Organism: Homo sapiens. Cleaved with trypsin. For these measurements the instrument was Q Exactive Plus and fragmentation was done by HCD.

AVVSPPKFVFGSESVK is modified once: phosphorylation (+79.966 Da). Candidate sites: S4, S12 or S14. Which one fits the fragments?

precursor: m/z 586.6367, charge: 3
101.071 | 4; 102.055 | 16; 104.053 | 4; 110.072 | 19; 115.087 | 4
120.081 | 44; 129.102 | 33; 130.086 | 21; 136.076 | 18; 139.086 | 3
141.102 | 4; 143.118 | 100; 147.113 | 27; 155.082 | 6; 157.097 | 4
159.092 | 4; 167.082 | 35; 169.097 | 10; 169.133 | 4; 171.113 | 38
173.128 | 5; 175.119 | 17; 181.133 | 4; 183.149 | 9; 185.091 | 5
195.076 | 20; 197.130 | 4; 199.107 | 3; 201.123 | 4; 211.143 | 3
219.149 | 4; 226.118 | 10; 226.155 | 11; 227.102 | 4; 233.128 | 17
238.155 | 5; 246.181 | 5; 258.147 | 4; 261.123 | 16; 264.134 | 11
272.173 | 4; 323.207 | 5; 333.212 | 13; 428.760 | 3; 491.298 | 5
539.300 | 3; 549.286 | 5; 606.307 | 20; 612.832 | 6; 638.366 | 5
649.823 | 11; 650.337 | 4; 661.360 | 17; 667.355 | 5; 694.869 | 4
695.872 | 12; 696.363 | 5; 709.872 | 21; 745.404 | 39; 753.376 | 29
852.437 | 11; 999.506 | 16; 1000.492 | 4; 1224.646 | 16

y6 at 606.307, y12++ at 661.360 and y7 at 753.376: consistent with S4, not with S12. Putting the modification on S4 matches y6 at 606.307, y12++ at 661.360 and y7 at 753.376; putting it on S14 does not. The modified site is S4, giving AVVS(+79.97)PPKFVFGSESVK.

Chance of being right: 99%
Fragment annotation: 102.06 is immonium E, 120.08 is immonium F, 129.10 is y1-H2O, 130.09 is y1-NH3, 143.12 is a2, 147.11 is y1, 171.11 is b2, 226.16 is int(PK), 246.18 is y2, 323.21 is int(PPK), 333.21 is y3, 549.29 is y5, 606.31 is y6, 612.83 is y11++, 661.36 is y12++, 695.87 is y13-H3PO4++, 745.40 is y14-H3PO4++, 753.38 is y7, 852.44 is y8, 999.51 is y9